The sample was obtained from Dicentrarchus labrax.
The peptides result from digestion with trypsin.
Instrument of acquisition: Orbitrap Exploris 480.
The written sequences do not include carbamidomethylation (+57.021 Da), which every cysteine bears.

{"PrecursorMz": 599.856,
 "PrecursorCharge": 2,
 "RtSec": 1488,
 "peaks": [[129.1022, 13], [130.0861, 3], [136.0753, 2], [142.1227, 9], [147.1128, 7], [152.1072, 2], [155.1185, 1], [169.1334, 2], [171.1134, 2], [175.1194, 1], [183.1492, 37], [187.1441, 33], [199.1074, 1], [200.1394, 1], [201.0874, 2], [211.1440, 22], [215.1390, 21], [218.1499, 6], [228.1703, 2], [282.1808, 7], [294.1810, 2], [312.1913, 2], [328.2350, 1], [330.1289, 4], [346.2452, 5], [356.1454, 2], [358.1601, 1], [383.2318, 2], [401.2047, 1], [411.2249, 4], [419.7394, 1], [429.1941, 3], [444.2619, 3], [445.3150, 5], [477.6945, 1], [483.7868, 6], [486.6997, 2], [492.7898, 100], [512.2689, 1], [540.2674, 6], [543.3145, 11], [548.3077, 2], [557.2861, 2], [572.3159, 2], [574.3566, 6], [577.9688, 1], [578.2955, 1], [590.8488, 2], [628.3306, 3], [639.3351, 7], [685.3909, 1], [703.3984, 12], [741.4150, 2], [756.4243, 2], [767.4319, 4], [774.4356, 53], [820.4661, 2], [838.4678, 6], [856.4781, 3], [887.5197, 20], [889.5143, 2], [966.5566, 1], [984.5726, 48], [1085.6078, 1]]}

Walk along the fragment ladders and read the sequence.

Precursor m/z 599.856, charge 2+, neutral mass 1197.697 Da.

y ions: C-terminus first, starting mass water plus a proton (19.018):
y1 147.1128: +128.0950 = K
y2 218.1499: +71.0371 = A
y3 346.2452: +128.0953 = K
y4 445.3150: +99.0698 = V
y5 574.3566: +129.0416 = E
y6 703.3984: +129.0418 = E
y7 774.4356: +71.0372 = A
y8 887.5197: +113.0841 = L/I
y9 984.5726: +97.0529 = P
What remains between the final y ion and the whole peptide (MH+)? 214.13 = a gap that may be L/I + T (this step gives no order)

b-ion series, N-terminus onward, starting at 1.007 (a proton):
b2 215.1390: +214.1317 = a gap that may be L/I + T (this step gives no order)
b3 312.1913: +97.0523 = P

That gives [214.1317 Da]PLAEEVKAK; these steps do not settle the rest. Mass does not tell L from I, so L stands for either.

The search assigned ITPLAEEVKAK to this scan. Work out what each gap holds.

214.1317 Da is IT, whose residues add up to 214.132.
Whole peptide: calculated 1197.697 Da, measured 1197.697.

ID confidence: 0.99
Annotated peaks:
- 129.10: y1-H2O
- 130.09: y1-NH3
- 147.11: y1
- 171.11: int. TP-CO
- 183.15: int. PL-CO
- 187.14: a2
- 199.11: int. TP
- 200.14: y2-H2O
- 201.09: int. AE
- 211.14: int. PL
- 215.14: b2
- 218.15: y2
- 228.17: int. VK
- 282.18: int. PLA
- 294.18: b3-H2O
- 312.19: b3
- 328.24: y3-H2O
- 330.13: int. AEE
- 346.25: y3
- 358.16: int. EEV
- 383.23: int. TPLA
- 411.22: int. PLAE
- 444.26: y8++
- 445.32: y4
- 483.79: y9-H2O++
- 492.79: y9++
- 540.27: int. PLAEE
- 543.31: y10++
- 574.36: y5
- 590.85: parent-H2O++
- 639.34: int. PLAEEV
- 685.39: y6-H2O
- 703.40: y6
- 756.42: y7-H2O
- 774.44: y7
- 887.52: y8
- 966.56: y9-H2O
- 984.57: y9